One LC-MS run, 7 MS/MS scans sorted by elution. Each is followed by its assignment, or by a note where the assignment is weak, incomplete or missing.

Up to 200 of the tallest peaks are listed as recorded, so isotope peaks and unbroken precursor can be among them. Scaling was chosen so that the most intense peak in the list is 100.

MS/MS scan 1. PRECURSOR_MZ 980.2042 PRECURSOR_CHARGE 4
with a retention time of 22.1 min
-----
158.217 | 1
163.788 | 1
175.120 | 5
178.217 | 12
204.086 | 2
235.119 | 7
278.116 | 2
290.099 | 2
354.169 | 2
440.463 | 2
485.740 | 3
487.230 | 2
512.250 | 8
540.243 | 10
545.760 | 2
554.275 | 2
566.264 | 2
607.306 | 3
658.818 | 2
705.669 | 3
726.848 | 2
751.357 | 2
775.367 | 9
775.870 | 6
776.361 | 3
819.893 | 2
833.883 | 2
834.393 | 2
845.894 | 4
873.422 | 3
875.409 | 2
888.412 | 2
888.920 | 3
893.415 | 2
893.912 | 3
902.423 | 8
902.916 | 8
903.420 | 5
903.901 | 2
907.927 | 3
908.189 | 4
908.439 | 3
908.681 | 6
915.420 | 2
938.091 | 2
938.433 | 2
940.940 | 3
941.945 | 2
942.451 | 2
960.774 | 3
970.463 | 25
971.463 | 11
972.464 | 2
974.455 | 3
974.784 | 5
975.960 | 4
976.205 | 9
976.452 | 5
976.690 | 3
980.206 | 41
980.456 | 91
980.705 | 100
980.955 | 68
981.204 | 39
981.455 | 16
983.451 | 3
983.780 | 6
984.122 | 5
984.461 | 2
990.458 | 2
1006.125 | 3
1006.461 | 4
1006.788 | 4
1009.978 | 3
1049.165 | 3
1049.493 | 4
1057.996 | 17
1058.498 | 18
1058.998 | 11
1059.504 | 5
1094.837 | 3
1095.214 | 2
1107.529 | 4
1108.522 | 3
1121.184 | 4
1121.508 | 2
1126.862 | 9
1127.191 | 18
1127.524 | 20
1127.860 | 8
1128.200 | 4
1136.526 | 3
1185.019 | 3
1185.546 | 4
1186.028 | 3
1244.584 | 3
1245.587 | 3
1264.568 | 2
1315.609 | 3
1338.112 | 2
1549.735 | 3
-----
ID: SSDLHPHKHHSHEHHPHGHHPHAHHPHEHGTHR
How sure: 90%
Modified residues: none
Calculated mass: 3916.7803 Da
Error: +1.9 ppm
Explained intensity: 76%
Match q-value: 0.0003
Interpreted peaks:
175.120 → y1
235.119 → int HP
290.099 → b3
485.740 → y8 2+
512.250 → a5
540.243 → b5
545.760 → y9-NH3 2+
554.275 → y9 2+
566.264 → int PHGHH
607.306 → y5
705.669 → y18 3+
726.848 → y12 2+
751.357 → y19 3+
775.367 → y13 2+
775.870 → y13 2+ iso1
833.883 → b14 2+
873.422 → y7
893.415 → b15-H2O 2+
893.912 → b15-H2O 2+ iso1
902.423 → b15 2+
903.901 → y15-NH3 2+
907.927 → y30 4+
940.940 → y16 2+
970.463 → y8
971.463 → y8 iso1
972.464 → y8 iso2
975.960 → parent-NH3 4+
976.205 → parent-NH3 4+ iso1
976.452 → parent-NH3 4+ iso2
980.206 → parent 4+
980.456 → parent 4+ iso1
980.705 → parent 4+ iso2
980.955 → parent 4+ iso3
983.451 → b25 3+
983.780 → b25 3+ iso1
984.122 → b25 3+ iso2
984.461 → b25 3+ iso3
1006.125 → y25 3+
1006.461 → y25 3+ iso1
1006.788 → y25 3+ iso2
1057.996 → y18 2+
1058.498 → y18 2+ iso1
1058.998 → y18 2+ iso2
1059.504 → y18 2+ iso3
1107.529 → y9
1126.862 → y28 3+
1127.191 → y28 3+ iso1
1127.524 → y28 3+ iso2
1127.860 → y28 3+ iso3
1186.028 → y20-H2O 2+
1244.584 → y10
1245.587 → y10 iso1
1315.609 → y11
1549.735 → y13

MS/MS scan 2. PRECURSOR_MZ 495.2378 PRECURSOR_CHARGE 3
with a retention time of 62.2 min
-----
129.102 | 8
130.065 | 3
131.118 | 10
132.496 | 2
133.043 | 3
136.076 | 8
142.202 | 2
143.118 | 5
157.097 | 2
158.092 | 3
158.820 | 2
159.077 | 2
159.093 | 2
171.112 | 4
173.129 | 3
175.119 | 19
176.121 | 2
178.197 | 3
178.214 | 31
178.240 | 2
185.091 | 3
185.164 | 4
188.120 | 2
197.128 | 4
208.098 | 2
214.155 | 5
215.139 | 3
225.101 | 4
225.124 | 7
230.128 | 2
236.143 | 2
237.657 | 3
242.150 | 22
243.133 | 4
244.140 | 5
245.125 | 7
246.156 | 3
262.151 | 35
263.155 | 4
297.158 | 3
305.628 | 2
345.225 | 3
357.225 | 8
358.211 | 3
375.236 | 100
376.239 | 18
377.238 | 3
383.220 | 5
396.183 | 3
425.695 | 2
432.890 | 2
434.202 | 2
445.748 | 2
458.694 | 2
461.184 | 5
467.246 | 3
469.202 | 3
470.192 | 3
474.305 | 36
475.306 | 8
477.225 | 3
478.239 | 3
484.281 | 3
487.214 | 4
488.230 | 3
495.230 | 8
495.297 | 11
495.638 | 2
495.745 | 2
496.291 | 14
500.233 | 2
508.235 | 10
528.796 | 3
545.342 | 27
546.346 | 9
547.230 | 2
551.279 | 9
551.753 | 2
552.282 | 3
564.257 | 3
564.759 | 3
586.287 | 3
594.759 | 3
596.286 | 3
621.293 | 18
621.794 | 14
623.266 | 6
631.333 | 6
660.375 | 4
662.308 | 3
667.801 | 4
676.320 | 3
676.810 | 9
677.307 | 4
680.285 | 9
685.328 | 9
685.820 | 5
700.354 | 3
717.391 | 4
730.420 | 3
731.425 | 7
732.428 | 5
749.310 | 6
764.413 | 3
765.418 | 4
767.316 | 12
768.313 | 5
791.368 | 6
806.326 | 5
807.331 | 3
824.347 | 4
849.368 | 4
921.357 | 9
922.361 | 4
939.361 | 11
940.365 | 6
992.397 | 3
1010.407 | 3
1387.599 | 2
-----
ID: IQIEDGSGDAVLSR with an aluminium ion in place of three protons (+23.958 Da); the site is not settled
How sure: 90%
Interpreted peaks:
143.118 → int AV-CO
158.092 → y1-NH3
171.112 → int AV
175.119 → y1
176.121 → y1 iso1
188.120 → y3 2+
214.155 → a2
225.124 → b2-NH3
237.657 → y4 2+
242.150 → b2
244.140 → y2-H2O
245.125 → y2-NH3
262.151 → y2
263.155 → y2 iso1
357.225 → y3-H2O
358.211 → y3-NH3
375.236 → y3
376.239 → y3 iso1
377.238 → y3 iso2
474.305 → y4
475.306 → y4 iso1
508.235 → b4
545.342 → y5
546.346 → y5 iso1
623.266 → b5
660.375 → y6
676.810 → y13-H2O 2+
677.307 → y13-H2O 2+ iso1
680.285 → b6
685.820 → y13 2+
700.354 → y7-NH3
717.391 → y7
749.310 → b7-H2O
767.316 → b7
768.313 → b7 iso1
806.326 → b8-H2O
807.331 → b8-H2O iso1
824.347 → b8
921.357 → b9-H2O
922.361 → b9-H2O iso1
939.361 → b9
940.365 → b9 iso1
992.397 → b10-H2O
1010.407 → b10

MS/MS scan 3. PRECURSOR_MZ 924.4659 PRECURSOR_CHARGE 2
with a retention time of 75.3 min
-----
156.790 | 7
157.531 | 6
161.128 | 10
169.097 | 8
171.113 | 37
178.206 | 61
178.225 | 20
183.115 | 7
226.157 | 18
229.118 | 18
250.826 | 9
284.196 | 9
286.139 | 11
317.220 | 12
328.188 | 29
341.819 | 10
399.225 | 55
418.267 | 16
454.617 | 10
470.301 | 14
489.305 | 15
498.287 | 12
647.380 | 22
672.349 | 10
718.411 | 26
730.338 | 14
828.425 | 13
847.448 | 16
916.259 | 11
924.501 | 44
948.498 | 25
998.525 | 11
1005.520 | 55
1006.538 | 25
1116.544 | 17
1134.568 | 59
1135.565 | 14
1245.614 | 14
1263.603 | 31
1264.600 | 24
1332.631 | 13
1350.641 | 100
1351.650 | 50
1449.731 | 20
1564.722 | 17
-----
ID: unassigned

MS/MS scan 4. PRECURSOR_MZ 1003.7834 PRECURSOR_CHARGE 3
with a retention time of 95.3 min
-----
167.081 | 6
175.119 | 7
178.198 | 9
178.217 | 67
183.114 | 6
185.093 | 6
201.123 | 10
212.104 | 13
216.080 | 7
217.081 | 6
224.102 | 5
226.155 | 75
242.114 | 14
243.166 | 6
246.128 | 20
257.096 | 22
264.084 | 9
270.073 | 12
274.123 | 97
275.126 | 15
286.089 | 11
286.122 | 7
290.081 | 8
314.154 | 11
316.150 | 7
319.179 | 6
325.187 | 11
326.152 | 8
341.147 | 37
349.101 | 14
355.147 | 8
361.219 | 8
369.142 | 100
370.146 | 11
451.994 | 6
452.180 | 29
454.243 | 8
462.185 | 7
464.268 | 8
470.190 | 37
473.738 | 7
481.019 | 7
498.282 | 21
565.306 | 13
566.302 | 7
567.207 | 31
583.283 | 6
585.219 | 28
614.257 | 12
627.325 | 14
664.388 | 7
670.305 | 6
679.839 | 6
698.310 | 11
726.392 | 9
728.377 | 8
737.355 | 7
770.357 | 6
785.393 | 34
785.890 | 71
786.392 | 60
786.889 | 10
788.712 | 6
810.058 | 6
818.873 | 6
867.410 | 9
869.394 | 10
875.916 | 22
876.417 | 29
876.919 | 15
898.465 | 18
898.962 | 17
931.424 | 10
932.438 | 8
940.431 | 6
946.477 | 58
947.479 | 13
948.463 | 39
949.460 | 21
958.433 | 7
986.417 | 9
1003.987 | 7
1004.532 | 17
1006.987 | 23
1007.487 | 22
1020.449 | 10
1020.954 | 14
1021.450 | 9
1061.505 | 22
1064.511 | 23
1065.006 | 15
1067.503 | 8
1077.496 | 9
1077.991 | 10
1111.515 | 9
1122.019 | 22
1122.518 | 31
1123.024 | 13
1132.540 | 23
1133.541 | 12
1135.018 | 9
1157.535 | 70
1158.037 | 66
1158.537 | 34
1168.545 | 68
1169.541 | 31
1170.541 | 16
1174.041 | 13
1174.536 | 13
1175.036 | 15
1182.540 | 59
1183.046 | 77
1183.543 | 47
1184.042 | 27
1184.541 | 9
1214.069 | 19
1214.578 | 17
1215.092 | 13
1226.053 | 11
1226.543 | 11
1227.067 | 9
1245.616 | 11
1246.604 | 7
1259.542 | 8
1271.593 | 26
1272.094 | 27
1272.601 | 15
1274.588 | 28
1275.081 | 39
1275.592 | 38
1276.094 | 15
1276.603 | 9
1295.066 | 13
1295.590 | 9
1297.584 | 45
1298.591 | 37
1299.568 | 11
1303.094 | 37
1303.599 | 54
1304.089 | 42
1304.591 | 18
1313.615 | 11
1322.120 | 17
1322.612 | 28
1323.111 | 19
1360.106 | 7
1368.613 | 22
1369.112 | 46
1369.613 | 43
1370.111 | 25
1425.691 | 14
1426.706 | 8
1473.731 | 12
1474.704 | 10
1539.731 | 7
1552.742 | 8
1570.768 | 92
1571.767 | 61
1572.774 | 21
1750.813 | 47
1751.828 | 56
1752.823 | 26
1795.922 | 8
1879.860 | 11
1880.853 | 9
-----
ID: LC[+57.0215]MGPSPNLC[+57.0215]EPNNKEGYYGYTGAFR[+14.0157]
How sure: 60%
Competing matches: something unlisted 40%
Interpreted peaks:
224.102 → int GPS-H2O
242.114 → int GPS
246.128 → a2
274.123 → b2
275.126 → b2 iso1
286.122 → int MGP
319.179 → y2-NH3
325.187 → int PNL
341.147 → int EPN
349.101 → int C[+57.0215]MG
454.243 → int PNNK
462.185 → b4
464.268 → y4
565.306 → y5
583.283 → int PNNKE
614.257 → int PNLC[+57.0215]E
728.377 → y6
770.357 → y13 2+
785.393 → y7
818.873 → y14-NH3 2+
867.410 → y15-NH3 2+
875.916 → y15 2+
876.417 → y15 2+ iso1
876.919 → y15 2+ iso2
931.424 → y8-NH3
940.431 → y16 2+
948.463 → y8
949.460 → y8 iso1
1020.449 → y17 2+
1020.954 → y17 2+ iso1
1021.450 → y17 2+ iso2
1111.515 → y9
1168.545 → y10
1169.541 → y10 iso1
1170.541 → y10 iso2
1174.041 → y20-NH3 2+
1174.536 → y20-NH3 2+ iso1
1175.036 → y20-NH3 2+ iso2
1182.540 → y20 2+
1183.046 → y20 2+ iso1
1183.543 → y20 2+ iso2
1184.042 → y20 2+ iso3
1226.053 → y21 2+
1259.542 → b11
1274.588 → y22 2+
1275.081 → y22 2+ iso1
1275.592 → y22 2+ iso2
1276.094 → y22 2+ iso3
1297.584 → y11
1298.591 → y11 iso1
1303.094 → y23 2+
1303.599 → y23 2+ iso1
1360.106 → y24-NH3 2+
1368.613 → y24 2+
1369.112 → y24 2+ iso1
1369.613 → y24 2+ iso2
1370.111 → y24 2+ iso3
1425.691 → y12
1426.706 → y12 iso1
1539.731 → y13
1750.813 → y15
1751.828 → y15 iso1
1752.823 → y15 iso2
1879.860 → y16
1880.853 → y16 iso1

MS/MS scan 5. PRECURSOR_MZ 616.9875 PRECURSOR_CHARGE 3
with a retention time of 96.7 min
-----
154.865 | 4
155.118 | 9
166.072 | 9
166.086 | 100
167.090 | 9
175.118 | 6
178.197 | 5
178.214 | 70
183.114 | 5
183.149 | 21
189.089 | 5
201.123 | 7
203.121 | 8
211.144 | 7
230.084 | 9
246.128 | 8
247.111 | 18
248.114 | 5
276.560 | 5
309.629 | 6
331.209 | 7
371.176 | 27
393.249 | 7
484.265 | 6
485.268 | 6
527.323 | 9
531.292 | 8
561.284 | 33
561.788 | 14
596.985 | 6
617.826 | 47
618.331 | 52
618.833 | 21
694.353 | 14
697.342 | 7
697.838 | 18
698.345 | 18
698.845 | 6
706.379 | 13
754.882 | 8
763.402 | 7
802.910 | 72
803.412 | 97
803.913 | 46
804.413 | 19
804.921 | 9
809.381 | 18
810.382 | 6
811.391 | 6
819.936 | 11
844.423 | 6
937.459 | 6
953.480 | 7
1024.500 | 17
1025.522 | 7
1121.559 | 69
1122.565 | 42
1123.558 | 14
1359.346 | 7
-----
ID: LASRGQNPAEGSFSTLGR selected as M+1
How sure: 35%
Competing matches: IEFAEQINKM[+15.9949]EARPR selected as M+1 15%; something unlisted 50%
Interpreted peaks (first sequence):
175.118 → y1
561.284 → y11 2+
561.788 → y11 2+ iso1
953.480 → y9
1024.500 → b10
1121.559 → y11
1122.565 → y11 iso1

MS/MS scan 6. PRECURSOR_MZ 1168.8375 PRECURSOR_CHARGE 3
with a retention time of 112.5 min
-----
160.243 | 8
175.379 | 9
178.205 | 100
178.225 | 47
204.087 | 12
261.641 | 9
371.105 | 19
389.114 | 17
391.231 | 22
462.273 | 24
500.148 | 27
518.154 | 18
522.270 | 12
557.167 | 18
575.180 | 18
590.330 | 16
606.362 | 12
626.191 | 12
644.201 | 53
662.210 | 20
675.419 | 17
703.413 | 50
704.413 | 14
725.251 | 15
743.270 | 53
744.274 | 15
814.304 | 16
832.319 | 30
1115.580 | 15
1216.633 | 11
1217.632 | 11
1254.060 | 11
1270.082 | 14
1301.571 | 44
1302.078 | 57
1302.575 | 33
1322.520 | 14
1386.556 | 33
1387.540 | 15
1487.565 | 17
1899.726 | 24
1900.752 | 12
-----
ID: C[+39.9949]SGTEGSVAAPPPVAQLPDAETPSEEDC[+57.0215]M[+15.9949]FGNGK
How sure: 35%
Competing matches: something unlisted 65%
Interpreted peaks:
261.641 → y5 2+
371.105 → b4-H2O
389.114 → b4
462.273 → int PPPVA
500.148 → b5-H2O
518.154 → b5
522.270 → y5
557.167 → b6-H2O
575.180 → b6
590.330 → int PPPVAQ
606.362 → int PPVAQL
644.201 → b7-H2O
662.210 → b7
743.270 → b8-H2O
744.274 → b8-H2O iso1
814.304 → b9-H2O
832.319 → b9
1301.571 → y24 2+
1302.078 → y24 2+ iso1
1302.575 → y24 2+ iso2
1386.556 → y12
1487.565 → y13
1899.726 → y17

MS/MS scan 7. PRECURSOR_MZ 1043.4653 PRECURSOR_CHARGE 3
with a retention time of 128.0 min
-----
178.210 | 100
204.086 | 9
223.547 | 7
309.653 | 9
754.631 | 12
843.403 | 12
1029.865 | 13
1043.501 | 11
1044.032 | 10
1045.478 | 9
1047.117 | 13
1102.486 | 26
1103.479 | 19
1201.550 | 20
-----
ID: YHQDTQGWEDIGYSFVVGSDGYVYEGR selected as M+1
How sure: 60%
Competing matches: something unlisted 40%
Interpreted peaks:
843.403 → y7
1045.478 → y9
1102.486 → y10
1103.479 → y10 iso1
1201.550 → y11

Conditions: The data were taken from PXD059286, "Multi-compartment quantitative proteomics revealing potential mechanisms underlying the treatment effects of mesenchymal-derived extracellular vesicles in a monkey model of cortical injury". The sample was prepared from Macaca mulatta. Aged female rhesus monkeys received a cortical injury to the hand area of primary motor cortex and were given intravenous vehicle (PBS) or mesenchymal stromal cell-derived extracellular vesicles; brain tissue, CSF and plasma proteomes were profiled over time. These runs are depleted plasma collected 14 days after injury, before the second infusion, from six monkeys. High Select depletion of abundant plasma proteins, detergent-cocktail extraction, precipitation and on-pellet trypsin digestion (SEPOD); nano-LC on 65 cm CSH C18 column, 180 min gradient, Orbitrap Fusion Lumos DDA, 240k MS1, HCD MS2 in Orbitrap. Sample details: material: depleted plasma; health: cortical injury of primary motor cortex; time: 14 days after injury (before second infusion). Proteolysis: trypsin. Measured on Orbitrap Fusion Lumos (HCD).